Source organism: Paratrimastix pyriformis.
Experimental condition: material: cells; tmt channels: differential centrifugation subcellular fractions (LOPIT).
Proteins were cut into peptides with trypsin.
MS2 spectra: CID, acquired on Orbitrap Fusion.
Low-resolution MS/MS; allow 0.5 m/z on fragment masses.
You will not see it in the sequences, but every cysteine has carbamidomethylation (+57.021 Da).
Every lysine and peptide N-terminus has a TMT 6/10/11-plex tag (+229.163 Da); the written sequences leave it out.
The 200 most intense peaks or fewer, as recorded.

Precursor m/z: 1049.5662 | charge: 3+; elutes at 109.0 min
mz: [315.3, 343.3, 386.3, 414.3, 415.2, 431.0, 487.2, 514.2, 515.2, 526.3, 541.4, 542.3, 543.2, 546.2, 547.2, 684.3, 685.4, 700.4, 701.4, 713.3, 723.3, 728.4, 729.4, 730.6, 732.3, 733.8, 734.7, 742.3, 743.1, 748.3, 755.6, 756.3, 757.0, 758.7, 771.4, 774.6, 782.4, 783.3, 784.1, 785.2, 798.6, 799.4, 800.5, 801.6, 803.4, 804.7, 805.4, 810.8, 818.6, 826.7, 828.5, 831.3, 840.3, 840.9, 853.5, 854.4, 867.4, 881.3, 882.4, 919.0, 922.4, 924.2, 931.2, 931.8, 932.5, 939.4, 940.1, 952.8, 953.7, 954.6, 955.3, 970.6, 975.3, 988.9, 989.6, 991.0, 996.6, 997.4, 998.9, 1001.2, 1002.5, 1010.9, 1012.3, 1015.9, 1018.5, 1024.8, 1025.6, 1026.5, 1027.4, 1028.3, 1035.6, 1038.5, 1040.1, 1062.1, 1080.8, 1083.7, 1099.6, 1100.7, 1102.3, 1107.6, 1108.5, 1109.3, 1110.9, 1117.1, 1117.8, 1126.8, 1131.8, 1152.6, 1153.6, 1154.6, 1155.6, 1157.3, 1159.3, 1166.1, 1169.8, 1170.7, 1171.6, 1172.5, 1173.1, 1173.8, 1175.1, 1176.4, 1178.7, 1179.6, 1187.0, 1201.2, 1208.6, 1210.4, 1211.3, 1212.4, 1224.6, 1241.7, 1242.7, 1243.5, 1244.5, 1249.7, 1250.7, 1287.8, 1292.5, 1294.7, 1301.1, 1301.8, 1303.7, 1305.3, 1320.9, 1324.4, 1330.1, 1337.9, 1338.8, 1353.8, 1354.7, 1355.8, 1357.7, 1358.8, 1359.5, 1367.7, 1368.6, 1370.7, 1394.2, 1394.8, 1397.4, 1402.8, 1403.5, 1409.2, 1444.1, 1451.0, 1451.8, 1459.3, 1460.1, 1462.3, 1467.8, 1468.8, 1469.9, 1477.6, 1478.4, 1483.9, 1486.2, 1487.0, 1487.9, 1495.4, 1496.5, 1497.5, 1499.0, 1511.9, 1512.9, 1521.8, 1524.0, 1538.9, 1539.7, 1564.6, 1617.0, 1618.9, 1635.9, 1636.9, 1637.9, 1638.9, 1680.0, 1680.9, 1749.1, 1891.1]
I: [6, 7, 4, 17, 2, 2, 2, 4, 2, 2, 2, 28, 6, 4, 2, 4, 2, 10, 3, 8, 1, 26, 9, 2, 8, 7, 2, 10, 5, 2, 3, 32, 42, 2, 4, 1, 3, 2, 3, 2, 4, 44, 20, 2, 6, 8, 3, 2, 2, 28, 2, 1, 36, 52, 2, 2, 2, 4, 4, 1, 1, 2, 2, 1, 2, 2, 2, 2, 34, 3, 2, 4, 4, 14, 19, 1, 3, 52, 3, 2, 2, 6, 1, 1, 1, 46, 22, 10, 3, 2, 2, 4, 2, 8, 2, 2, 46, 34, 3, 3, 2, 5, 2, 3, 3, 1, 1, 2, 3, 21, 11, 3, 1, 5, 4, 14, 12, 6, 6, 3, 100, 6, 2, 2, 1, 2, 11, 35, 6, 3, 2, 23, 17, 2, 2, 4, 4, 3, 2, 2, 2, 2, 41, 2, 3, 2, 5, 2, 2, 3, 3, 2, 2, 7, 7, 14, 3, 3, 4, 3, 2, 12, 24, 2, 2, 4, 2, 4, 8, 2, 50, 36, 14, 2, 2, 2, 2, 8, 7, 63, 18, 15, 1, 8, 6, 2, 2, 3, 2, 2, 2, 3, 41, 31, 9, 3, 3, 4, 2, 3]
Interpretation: LAQWAPEEKPAPEAAPAQAWGQVSR, high
Monoisotopic mass: 3145.6715 Da
Error: +1.7 ppm
Explained intensity: 55%
Protein match: PDI protein A prpA (PAPYR_5356, A0ABQ8UHW5)
Taxon: Paratrimastix pyriformis
Peak identities: 315.3 a(1), 386.3 a(2), 414.3 b(2), 415.2 b(2) M+1, 542.3 b(3), 543.2 b(3) M+1, 546.2 y(5), 547.2 y(5) M+1, 728.4 b(4), 729.4 b(4) M+1, 732.3 y(6), 756.3 b(9)^2, 799.4 b(5), 800.5 b(5) M+1, 803.4 y(7), 818.6 y(16)^2, 840.9 b(11)^2, 953.7 b(13)^2, 997.4 y(17)^2, 1024.8 b(15)^2, 1099.6 y(10), 1100.7 y(10) M+1, 1154.6 b(8), 1155.6 b(8) M+1, 1170.7 y(11), 1171.6 y(11) M+1, 1175.1 y(20)^2, 1208.6 b(19)^2, 1210.4 y(21)^2, 1241.7 y(12), 1242.7 y(12) M+1, 1367.7 y(23)^2, 1370.7 y(13), 1402.8 y(24)^2, 1467.8 y(14), 1468.8 y(14) M+1, 1487.0 b(24)^2, 1511.9 b(9), 1512.9 b(9) M+1, 1538.9 y(15), 1539.7 y(15) M+1, 1635.9 y(16), 1636.9 y(16) M+1, 1680.0 b(11), 1680.9 b(11) M+1